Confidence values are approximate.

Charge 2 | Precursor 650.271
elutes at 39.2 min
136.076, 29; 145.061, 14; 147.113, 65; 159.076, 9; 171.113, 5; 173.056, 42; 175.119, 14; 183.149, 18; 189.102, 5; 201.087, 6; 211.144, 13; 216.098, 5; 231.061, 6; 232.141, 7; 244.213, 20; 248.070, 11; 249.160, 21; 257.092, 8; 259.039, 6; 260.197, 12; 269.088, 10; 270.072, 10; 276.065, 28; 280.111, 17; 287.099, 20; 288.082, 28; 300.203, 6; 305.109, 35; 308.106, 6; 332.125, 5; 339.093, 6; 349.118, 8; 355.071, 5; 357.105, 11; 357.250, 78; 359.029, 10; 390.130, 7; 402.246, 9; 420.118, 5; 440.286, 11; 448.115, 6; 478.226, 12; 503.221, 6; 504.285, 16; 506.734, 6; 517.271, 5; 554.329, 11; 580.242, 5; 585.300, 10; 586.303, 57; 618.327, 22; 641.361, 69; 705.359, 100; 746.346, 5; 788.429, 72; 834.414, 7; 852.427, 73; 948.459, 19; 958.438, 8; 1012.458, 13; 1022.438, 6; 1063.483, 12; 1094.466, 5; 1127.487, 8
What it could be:
1. GDDC(+57.02)FSNM(+15.99)PIK, 0.99
Modifications: carbamidomethylation on C4 and oxidation on M8
Theoretical neutral mass: 1298.5271 Da
Explained intensity: 68%
Backbone bonds with an ion: 9 of 10
From protein: Aminopeptidase (EHI_008380, C4M0L4)
Location: 156-166
Species: Entamoeba histolytica
Stretches of unproven order: G1-D2
Fragment matches:
a2	145.061
y1	147.113
b2	173.056
internal PI-CO	183.149
internal PI	211.144
internal DD	231.061
internal DC(+57.02)-CO	248.070
y2	260.197
b3-H2O	270.072
internal DC(+57.02)	276.065
internal C(+57.02)F-CO	280.111
b3	288.082
internal C(+57.02)F	308.106
internal SNM(+15.99)	349.118
y3	357.250
a4	420.118
y4-CH4SO	440.286
b4	448.115
y4	504.285
y8^2+	506.734
y5-CH4SO	554.329
y5	618.327
y6-CH4SO	641.361
y6	705.359
y7-CH4SO	788.429
y7-H2O	834.414
y7	852.427
y8-CH4SO	948.459
y8	1012.458
y9-CH4SO	1063.483
y9	1127.487

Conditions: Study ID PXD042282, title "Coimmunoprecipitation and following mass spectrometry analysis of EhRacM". Organism of origin: Entamoeba histolytica HM-1:IMSS. Recorded for this sample: strain: HM-1:IMSS; material: trophozoites; genotype: HA-EhRacM overexpression; treatment: DSP crosslinking; medium: BIS medium; extract: anti-HA co-immunoprecipitation eluate. Proteolysis was carried out with trypsin. Mass spectrometer used: Orbitrap Fusion Lumos.